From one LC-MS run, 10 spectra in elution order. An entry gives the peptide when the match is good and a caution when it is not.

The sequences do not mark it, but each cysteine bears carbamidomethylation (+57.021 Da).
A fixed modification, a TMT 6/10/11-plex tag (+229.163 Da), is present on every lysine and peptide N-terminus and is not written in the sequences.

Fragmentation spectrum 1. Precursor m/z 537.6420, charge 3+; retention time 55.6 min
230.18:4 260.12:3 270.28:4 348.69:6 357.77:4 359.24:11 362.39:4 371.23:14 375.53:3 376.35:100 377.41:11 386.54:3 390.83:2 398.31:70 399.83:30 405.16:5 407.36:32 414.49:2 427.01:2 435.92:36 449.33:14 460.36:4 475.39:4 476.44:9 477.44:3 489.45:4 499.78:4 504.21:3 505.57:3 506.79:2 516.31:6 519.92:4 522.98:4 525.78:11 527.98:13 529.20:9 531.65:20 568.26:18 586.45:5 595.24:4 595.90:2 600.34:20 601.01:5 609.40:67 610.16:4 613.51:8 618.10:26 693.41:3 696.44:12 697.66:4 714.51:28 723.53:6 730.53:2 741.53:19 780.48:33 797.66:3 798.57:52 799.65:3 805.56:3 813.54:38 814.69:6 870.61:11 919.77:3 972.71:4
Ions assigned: 376.35 = y1, 270.28 = y2++, 741.53 = y4, 371.23 = y4++, 798.57 = y5, 399.83 = y5++, 449.33 = y6++, 499.78 = y7++, 414.49 = b2, 613.51 = b4, 714.51 = b5, 357.77 = b5++, 813.54 = b6, 407.36 = b6++, 870.61 = b7, 435.92 = b7++, 359.24 = y1-NH3, 723.53 = y4-H2O, 696.44 = b5-H2O, 398.31 = b6-H2O++, 527.98 = b9-H2O++, 609.40 = b10-H2O++ or y3-NH3, 531.65 = precursor-H2O+++, 377.41 = y1 isotope, 799.65 = y5 isotope, 814.69 = b6 isotope
Best hit: ALQATVGN(deam)SYK
Reliability: 0.98
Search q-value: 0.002
Source protein: Lysosome-associated membrane glycoprotein 1 (Lamp1, P11438)

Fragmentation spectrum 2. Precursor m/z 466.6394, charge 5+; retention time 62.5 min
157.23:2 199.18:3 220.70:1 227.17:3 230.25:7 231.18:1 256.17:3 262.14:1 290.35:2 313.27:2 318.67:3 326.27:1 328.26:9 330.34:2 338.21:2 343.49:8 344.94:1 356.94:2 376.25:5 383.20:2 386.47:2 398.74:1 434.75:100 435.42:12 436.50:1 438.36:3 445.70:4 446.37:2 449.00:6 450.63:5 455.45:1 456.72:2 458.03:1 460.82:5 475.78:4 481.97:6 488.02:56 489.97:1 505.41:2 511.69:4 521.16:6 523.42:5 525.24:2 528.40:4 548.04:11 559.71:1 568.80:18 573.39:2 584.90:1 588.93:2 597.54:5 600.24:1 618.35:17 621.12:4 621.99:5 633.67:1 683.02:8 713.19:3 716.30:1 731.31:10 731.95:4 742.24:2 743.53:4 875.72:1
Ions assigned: 568.80 = y9++, 618.35 = y10++, 683.02 = y11++, 731.31 = y12++, 343.49 = b1, 434.75 = b4++, 548.04 = b6++, 597.54 = b7++
Best hit: LPAKPEVSSDEDVQYR and a calcium ion in place of two protons (+37.947 Da), position not fixed by the fragments
Reliability: 0.90
Source protein: Trifunctional enzyme subunit alpha, mitochondrial (Hadha, Q8BMS1)

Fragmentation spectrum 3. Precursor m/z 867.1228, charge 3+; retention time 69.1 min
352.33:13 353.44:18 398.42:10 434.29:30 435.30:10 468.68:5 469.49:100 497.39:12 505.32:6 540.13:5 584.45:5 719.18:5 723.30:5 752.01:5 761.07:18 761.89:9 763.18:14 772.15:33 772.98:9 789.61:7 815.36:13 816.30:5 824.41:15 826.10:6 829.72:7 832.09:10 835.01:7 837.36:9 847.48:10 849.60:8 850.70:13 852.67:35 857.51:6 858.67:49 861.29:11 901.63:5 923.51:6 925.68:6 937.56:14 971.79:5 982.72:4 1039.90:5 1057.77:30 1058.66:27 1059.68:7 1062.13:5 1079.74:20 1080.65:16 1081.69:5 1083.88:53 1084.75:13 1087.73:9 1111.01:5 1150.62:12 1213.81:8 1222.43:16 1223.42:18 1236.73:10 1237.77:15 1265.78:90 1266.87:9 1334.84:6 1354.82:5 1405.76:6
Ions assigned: nothing assigned
Best hit: unidentified

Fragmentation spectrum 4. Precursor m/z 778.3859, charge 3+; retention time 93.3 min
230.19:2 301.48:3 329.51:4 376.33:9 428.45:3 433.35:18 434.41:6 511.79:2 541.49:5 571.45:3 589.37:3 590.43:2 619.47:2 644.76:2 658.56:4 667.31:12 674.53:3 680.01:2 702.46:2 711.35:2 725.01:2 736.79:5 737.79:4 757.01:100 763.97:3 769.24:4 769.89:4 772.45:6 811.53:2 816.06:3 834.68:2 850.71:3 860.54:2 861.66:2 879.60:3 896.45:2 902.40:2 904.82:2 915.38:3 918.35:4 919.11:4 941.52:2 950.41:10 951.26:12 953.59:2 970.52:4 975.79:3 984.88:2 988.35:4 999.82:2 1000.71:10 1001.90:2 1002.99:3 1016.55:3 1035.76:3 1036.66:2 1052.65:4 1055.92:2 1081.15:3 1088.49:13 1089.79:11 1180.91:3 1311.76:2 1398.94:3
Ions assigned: 376.33 = y1, 1311.76 = y9, 725.01 = y10++, 658.56 = b4
Best hit: SNLNNIDFQMAAEEEK with a sodium ion in place of a proton (+21.982 Da) (unlocalised)
Reliability: 0.40
Competing matches: something else [0.60]

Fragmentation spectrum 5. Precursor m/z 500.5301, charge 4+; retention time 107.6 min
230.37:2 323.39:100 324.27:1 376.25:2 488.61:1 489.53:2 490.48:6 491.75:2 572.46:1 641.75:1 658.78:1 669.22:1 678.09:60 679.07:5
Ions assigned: 376.25 = y1, 323.39 = y3++, 678.09 = b10++
Best hit: LFPPSADYPDLRK and a sodium ion in place of a proton (+21.982 Da), position not fixed by the fragments
Reliability: 0.40
Competing matches: something else [0.60]

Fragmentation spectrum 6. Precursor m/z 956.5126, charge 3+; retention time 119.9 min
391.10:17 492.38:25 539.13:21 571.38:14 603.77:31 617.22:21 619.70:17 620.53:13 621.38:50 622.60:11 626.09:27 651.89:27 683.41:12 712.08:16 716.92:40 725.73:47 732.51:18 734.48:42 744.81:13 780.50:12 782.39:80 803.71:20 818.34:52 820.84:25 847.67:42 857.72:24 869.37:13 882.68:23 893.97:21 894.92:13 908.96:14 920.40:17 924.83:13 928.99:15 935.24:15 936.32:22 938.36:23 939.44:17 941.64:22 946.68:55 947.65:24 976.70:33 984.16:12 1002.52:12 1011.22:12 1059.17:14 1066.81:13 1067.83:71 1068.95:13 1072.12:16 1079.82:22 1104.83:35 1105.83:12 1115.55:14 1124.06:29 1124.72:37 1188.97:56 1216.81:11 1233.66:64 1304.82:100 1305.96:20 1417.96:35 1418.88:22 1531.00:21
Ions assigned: nothing assigned
Best hit: no confident match

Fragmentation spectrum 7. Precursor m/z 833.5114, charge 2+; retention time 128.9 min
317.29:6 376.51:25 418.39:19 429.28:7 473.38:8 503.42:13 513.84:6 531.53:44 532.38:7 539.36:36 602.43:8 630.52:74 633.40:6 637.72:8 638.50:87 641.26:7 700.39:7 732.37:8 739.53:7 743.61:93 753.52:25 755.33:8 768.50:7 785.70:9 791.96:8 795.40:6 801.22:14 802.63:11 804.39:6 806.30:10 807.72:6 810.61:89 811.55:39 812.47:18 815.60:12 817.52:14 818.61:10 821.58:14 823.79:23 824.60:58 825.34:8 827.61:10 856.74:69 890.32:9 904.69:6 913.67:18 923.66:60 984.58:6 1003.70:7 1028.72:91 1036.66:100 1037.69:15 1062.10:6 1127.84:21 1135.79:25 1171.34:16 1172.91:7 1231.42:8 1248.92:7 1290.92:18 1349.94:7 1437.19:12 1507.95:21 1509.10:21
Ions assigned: 376.51 = y1, 539.36 = y2, 638.50 = y3, 753.52 = y4, 810.61 = y5, 923.66 = y6, 1036.66 = y7, 1135.79 = y8, 1248.92 = y9, 1349.94 = y10, 317.29 = b1, 418.39 = b2, 531.53 = b3, 630.52 = b4, 743.61 = b5, 856.74 = b6, 913.67 = b7, 1028.72 = b8, 1127.84 = b9, 1290.92 = b10, 503.42 = a3, 602.43 = a4, 824.60 = precursor-H2O++, 532.38 = b3 isotope, 811.55 = y5 isotope, 1037.69 = y7 isotope
Best hit: STLVLIGDVYK
Reliability: 0.99
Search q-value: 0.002
Source protein: Myomesin-1 (Myom1, Q62234)

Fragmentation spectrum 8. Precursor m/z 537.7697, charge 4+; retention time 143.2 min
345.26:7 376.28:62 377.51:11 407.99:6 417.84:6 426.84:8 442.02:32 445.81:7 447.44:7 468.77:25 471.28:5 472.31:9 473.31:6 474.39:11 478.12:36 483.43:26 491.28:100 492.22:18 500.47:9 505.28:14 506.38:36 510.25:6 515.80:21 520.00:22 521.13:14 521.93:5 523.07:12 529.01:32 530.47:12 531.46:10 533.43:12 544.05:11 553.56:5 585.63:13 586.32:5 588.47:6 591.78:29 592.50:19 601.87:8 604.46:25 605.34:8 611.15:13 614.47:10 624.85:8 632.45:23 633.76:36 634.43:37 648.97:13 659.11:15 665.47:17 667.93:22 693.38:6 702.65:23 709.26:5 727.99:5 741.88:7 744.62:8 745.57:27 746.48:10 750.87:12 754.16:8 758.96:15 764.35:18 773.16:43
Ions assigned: nothing assigned
Best hit: none found

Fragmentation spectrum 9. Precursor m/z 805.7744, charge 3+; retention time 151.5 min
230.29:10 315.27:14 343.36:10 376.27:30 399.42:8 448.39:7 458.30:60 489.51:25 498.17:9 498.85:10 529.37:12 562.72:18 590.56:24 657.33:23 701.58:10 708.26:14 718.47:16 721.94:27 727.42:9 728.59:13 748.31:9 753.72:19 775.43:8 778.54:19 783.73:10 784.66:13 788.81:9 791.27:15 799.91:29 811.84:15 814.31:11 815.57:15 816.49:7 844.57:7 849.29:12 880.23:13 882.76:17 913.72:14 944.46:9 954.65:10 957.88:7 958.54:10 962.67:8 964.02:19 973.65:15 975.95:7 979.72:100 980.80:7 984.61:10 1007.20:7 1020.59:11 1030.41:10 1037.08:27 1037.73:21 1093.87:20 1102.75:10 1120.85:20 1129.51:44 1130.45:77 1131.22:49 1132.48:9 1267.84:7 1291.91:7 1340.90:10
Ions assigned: nothing assigned
Best hit: not identified

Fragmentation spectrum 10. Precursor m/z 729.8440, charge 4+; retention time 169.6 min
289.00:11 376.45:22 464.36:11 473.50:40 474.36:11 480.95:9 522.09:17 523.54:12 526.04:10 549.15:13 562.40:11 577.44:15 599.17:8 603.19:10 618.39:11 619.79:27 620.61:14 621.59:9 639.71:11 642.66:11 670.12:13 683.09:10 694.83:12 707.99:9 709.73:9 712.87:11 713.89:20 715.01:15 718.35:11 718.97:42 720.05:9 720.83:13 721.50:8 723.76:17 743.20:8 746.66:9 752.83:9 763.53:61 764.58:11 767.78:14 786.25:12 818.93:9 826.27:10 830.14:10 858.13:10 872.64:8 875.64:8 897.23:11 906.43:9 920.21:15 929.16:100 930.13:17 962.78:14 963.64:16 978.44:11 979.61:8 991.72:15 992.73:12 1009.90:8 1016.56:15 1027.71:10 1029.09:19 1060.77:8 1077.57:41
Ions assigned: 786.25 = y12++, 929.16 = y15++, 1077.57 = y18++, 464.36 = b2, 577.44 = b3, 763.53 = b5, 830.14 = b14++, 764.58 = b5 isotope
Best hit: YAIGEPTVPSTLAEEFTYNPFM(ox)R, carrying a calcium ion in place of two protons (+37.947 Da) at an undetermined site
Reliability: 0.35
Competing matches: something else [0.65]

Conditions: This one is from Mus musculus. Cross-sectional aging study of hearts from genetically diverse Diversity Outbred mice at 6, 12 and 18 months of age, combining transcriptome and TMT proteome data to find age-related changes and genetic loci modulating them. Ten mice of mixed age and sex were labelled per TMT 10-plex batch, and each batch was fractionated. Digestion was done with trypsin. How were the spectra acquired? On Orbitrap Fusion, using CID. Expect fragment mass errors of up to 0.5 m/z.